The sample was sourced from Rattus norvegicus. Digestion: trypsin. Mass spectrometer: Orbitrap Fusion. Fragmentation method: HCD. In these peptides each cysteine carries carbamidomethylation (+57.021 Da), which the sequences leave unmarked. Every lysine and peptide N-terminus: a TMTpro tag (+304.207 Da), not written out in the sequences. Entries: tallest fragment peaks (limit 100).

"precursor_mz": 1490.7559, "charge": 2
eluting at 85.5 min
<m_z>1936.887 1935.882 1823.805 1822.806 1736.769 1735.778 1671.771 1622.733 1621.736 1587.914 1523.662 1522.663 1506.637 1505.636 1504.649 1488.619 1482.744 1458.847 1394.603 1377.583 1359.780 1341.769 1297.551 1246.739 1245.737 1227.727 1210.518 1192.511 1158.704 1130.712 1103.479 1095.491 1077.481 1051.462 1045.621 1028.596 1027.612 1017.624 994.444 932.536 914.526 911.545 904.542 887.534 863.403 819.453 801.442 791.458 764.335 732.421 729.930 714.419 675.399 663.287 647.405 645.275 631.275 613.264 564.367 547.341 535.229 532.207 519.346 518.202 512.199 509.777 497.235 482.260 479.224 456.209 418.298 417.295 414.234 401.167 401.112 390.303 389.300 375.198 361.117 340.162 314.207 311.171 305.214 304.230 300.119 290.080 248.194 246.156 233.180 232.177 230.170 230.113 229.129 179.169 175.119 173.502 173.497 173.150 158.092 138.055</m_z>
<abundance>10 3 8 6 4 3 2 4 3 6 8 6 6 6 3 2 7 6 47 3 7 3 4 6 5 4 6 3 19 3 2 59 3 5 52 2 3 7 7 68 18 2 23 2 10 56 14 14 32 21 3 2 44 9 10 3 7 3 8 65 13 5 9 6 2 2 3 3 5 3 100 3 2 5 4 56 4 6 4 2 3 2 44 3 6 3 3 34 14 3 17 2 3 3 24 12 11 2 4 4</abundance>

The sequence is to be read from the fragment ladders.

A neutral mass of 2979.497 Da follows from the precursor at m/z 1490.7559 with charge 2+.

We read the y series from the C-terminus, starting from water plus a proton (19.018):
y1 175.119: +156.101 = R
y2 246.156: +71.037 = A
y3 375.198: +129.042 = E
y4 535.229: +160.031 = C(+57.02)
y5 663.287: +128.058 = Q
y6 764.335: +101.048 = T
y7 863.403: +99.068 = V
y8 994.444: +131.041 = M
y9 1095.491: +101.047 = T
y10 1210.518: +115.027 = D
y11 1297.551: +87.033 = S
y12 1394.603: +97.052 = P
y13 1522.663: +128.060 = Q
y14 1621.736: +99.073 = V
y15 1735.778: +114.042 = N
y16 1822.806: +87.028 = S
y17 1935.882: +113.076 = L/I
Subtract the last y ion from the whole peptide (MH+): 1044.62 = residues left unassigned

b series, N-terminal end first, starting from the mass of a proton (1.007):
b1 418.298: +417.291 = L/I with the terminal +304.21
b2 547.341: +129.043 = E
b3 675.399: +128.058 = Q
b4 732.421: +57.022 = G
b5 819.453: +87.032 = S
b6 932.536: +113.083 = L/I
b7 1045.621: +113.085 = L/I
b8 1158.704: +113.083 = L/I
b9 1245.737: +87.033 = S
b10 1359.780: +114.043 = N
b11 1458.847: +99.067 = V

Peptide match IEQGSLILSNVQPSDTMVTQCEAR; calc. mass 2979.497 Da. The mass differences alone cannot distinguish L from I.

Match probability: 99%
Marked peaks: y1-NH3 at 158.092, y1 at 175.119, y2-NH3 at 229.129, int TQ at 230.113, y2 at 246.156, int CE at 290.080, int PSD at 300.119, intact tag at 305.214, int SLI at 314.207, int CEA at 361.117, y3 at 375.198, a1 at 390.303, int PSDT at 401.167, int LSNV at 414.234, b1 at 418.298, y4-NH3 at 518.202, a2 at 519.346, int PSDTM at 532.207, y4 at 535.229, b2 at 547.341, int PSDTMV at 631.275, y5-H2O at 645.275, a3 at 647.405, y5 at 663.287, b3 at 675.399, b4 at 732.421, y6 at 764.335, a5 at 791.458, b5-H2O at 801.442, b5 at 819.453, y7 at 863.403, a6 at 904.542, b6-H2O at 914.526, b6 at 932.536, y8 at 994.444, a7 at 1017.624, b7-H2O at 1027.612, b7-NH3 at 1028.596, b7 at 1045.621, y9-H2O at 1077.481, y9 at 1095.491, a8 at 1130.712, b8 at 1158.704, y10-H2O at 1192.511, y10 at 1210.518, b9-H2O at 1227.727, b9 at 1245.737, b9 iso1 at 1246.739, y11 at 1297.551, b10-H2O at 1341.769, b10 at 1359.780, y12-NH3 at 1377.583, y12 at 1394.603, b11 at 1458.847, y13-H2O at 1504.649, y13-NH3 at 1505.636, y13-NH3 iso1 at 1506.637, y13 at 1522.663, y13 iso1 at 1523.662, y14 at 1621.736, y14 iso1 at 1622.733, y15 at 1735.778, y15 iso1 at 1736.769, y16 at 1822.806, y16 iso1 at 1823.805, y17 at 1935.882